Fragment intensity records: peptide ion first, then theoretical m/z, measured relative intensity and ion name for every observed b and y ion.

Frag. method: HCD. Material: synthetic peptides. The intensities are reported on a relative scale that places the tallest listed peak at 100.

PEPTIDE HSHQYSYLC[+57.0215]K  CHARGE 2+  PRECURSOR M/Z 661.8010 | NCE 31
147.113 | 28 [y1]
225.098 | 100 [b2]
307.143 | 95 [y2]
327.143 | 3 [b5^2+]
362.157 | 9 [b3]
370.659 | 11 [b6^2+]
420.228 | 23 [y3]
452.191 | 13 [b7^2+]
490.216 | 14 [b4]
508.733 | 11 [b8^2+]
549.755 | 38 [y8^2+]
583.291 | 11 [y4]
588.748 | 5 [b9^2+]
593.271 | 38 [y9^2+]
653.279 | 47 [b5]
670.323 | 17 [y5]
740.311 | 12 [b6]
833.386 | 33 [y6]
903.374 | 24 [b7]
961.445 | 31 [y7]
1016.458 | 36 [b8]
1098.504 | 59 [y8]
1176.489 | 9 [b9]
1185.536 | 24 [y9]

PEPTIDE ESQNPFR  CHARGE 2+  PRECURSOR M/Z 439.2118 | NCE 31
175.119 | 23 [y1]
217.082 | 3 [b2]
322.187 | 10 [y2]
419.240 | 100 [y3]
533.283 | 45 [y4]
661.342 | 17 [y5]
748.374 | 6 [y6]

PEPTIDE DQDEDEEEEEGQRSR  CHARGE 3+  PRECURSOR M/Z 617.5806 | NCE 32
175.119 | 3 [y1]
244.093 | 19 [b2]
262.151 | 2 [y2]
302.170 | 3 [y5^2+]
359.120 | 7 [b3]
366.691 | 5 [y6^2+]
431.212 | 8 [y7^2+]
495.734 | 12 [y8^2+]
560.255 | 17 [y9^2+]
603.332 | 2 [y5]
624.776 | 28 [y10^2+]
682.290 | 36 [y11^2+]
746.811 | 37 [y12^2+]
804.324 | 100 [y13^2+]

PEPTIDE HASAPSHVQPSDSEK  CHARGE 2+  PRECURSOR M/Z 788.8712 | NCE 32
209.103 | 100 [b2]
296.135 | 27 [b3]
363.187 | 30 [y3]
367.172 | 37 [b4]
662.299 | 98 [y6]
720.342 | 38 [y14^2+]
915.443 | 49 [b9]
1210.570 | 79 [y11]
1368.639 | 48 [y13]
1439.676 | 32 [y14]

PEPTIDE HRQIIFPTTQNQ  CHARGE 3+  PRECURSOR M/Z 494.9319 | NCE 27
147.076 | 43 [y1]
261.119 | 32 [y2]
268.159 | 10 [b4^2+]
294.167 | 4 [b2]
324.701 | 25 [b5^2+]
398.235 | 47 [b6^2+]
446.761 | 22 [b7^2+]
490.226 | 2 [y4]
497.285 | 46 [b8^2+]
535.310 | 15 [b4]
547.809 | 19 [b9^2+]
611.838 | 23 [b10^2+]
648.394 | 49 [b5]
668.860 | 12 [b11^2+]
688.326 | 3 [y6]
795.462 | 100 [b6]
993.563 | 7 [b8]
1094.611 | 5 [b9]

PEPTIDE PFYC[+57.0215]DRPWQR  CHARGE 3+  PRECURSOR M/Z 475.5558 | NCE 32
175.119 | 11 [y1]
245.128 | 7 [b2]
245.132 | 7 [y3^2+]
293.658 | 1 [y4^2+]
303.178 | 1 [y2]
371.709 | 23 [y5^2+]
408.192 | 1 [b3]
420.179 | 1 [b6^2+]
429.222 | 3 [y6^2+]
489.257 | 1 [y3]
509.238 | 12 [y7^2+]
561.745 | 1 [b8^2+]
586.310 | 11 [y4]
590.769 | 75 [y8^2+]
625.774 | 1 [b9^2+]
664.304 | 100 [y9^2+]
683.249 | 1 [b5]
742.411 | 1 [y5]
839.350 | 1 [b6]
857.438 | 1 [y6]

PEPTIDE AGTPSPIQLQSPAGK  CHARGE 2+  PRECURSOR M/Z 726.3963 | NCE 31
129.066 | 2 [b2]
147.113 | 4 [y1]
204.134 | 12 [y2]
230.114 | 14 [b3]
275.171 | 4 [y3]
327.166 | 2 [b4]
372.224 | 37 [y4]
414.198 | 6 [b5]
414.732 | 2 [y8^2+]
459.256 | 36 [y5]
471.274 | 2 [y9^2+]
519.801 | 94 [y10^2+]
563.317 | 19 [y11^2+]
587.315 | 19 [y6]
611.843 | 100 [y12^2+]
624.335 | 2 [b7]
662.367 | 14 [y13^2+]
700.399 | 33 [y7]
752.394 | 1 [b8]
828.457 | 39 [y8]
865.478 | 1 [b9]
941.541 | 11 [y9]
993.536 | 1 [b10]
1038.594 | 88 [y10]
1080.568 | 1 [b11]
1125.626 | 27 [y11]
1222.679 | 33 [y12]

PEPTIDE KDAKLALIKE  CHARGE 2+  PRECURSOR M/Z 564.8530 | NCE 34
148.060 | 100 [y1]
244.129 | 12 [b2]
276.155 | 47 [y2]
315.166 | 7 [b3]
389.239 | 7 [y3]
443.261 | 7 [b4]
556.345 | 21 [b5]
740.466 | 32 [b7]
853.551 | 47 [b8]
1000.604 | 15 [y9]

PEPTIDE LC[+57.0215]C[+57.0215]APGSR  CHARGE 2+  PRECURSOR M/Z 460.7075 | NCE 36
175.119 | 20 [y1]
208.616 | 3 [y4^2+]
274.122 | 15 [b2]
416.225 | 50 [y4]
487.262 | 33 [y5]
647.293 | 100 [y6]
807.324 | 26 [y7]

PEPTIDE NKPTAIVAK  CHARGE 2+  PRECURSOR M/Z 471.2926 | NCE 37
147.113 | 30 [y1]
218.150 | 29 [y2]
243.145 | 11 [b2]
317.218 | 37 [y3]
350.224 | 10 [y7^2+]
398.240 | 2 [b8^2+]
414.271 | 3 [y8^2+]
430.302 | 12 [y4]
501.340 | 12 [y5]
512.283 | 6 [b5]
602.387 | 18 [y6]
625.367 | 8 [b6]
699.440 | 100 [y7]

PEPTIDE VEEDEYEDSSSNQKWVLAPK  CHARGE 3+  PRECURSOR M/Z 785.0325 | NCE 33
147.113 | 9 [y1]
229.118 | 66 [b2]
244.166 | 100 [y2]
315.203 | 34 [y3]
358.161 | 7 [b3]
428.287 | 17 [y4]
473.188 | 7 [b4]
527.355 | 10 [y5]
542.319 | 2 [y9^2+]
585.835 | 2 [y10^2+]
602.230 | 4 [b5]
629.351 | 4 [y11^2+]
672.867 | 13 [y12^2+]
713.434 | 10 [y6]
730.381 | 16 [y13^2+]
765.294 | 1 [b6]
794.902 | 21 [y14^2+]
841.529 | 6 [y7]
876.434 | 19 [y15^2+]
940.955 | 9 [y16^2+]
969.588 | 2 [y8]
998.468 | 10 [y17^2+]
1055.466 | 2 [b18^2+]
1062.990 | 15 [y18^2+]
1083.631 | 4 [y9]
1127.511 | 6 [y19^2+]
1170.663 | 5 [y10]
1257.695 | 6 [y11]
1344.727 | 6 [y12]
1459.754 | 5 [y13]
1588.797 | 2 [y14]

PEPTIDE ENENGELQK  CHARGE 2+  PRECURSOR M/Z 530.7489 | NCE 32
147.113 | 100 [y1]
244.093 | 37 [b2]
275.171 | 40 [y2]
388.255 | 55 [y3]
574.320 | 87 [y5]
688.362 | 22 [y6]
817.405 | 16 [y7]

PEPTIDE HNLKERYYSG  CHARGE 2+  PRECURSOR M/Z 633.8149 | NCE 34
252.109 | 78 [b2]
365.193 | 11 [b3]
552.783 | 23 [b8^2+]
565.285 | 26 [y9^2+]
645.299 | 16 [y5]
774.342 | 28 [y6]
902.437 | 58 [y7]
1015.521 | 81 [y8]
1129.564 | 100 [y9]

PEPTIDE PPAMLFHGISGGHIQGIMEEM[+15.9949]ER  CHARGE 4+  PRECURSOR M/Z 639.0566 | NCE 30
175.119 | 38 [y1]
304.162 | 10 [y2]
397.705 | 46 [b7^2+]
426.215 | 53 [b8^2+]
434.885 | 35 [b13^3+]
510.274 | 11 [b5]
515.266 | 50 [b15^3+]
534.273 | 55 [b16^3+]
583.295 | 37 [b12^2+]
651.824 | 100 [b13^2+]
657.343 | 42 [b6]
709.282 | 34 [y5]
795.356 | 40 [y14^2+]
800.906 | 15 [b16^2+]
819.389 | 51 [y22^3+]
840.323 | 69 [y6]
880.409 | 66 [y16^2+]
948.938 | 15 [y17^2+]
1010.428 | 75 [y8]
1138.487 | 62 [y9]
1165.582 | 18 [b12]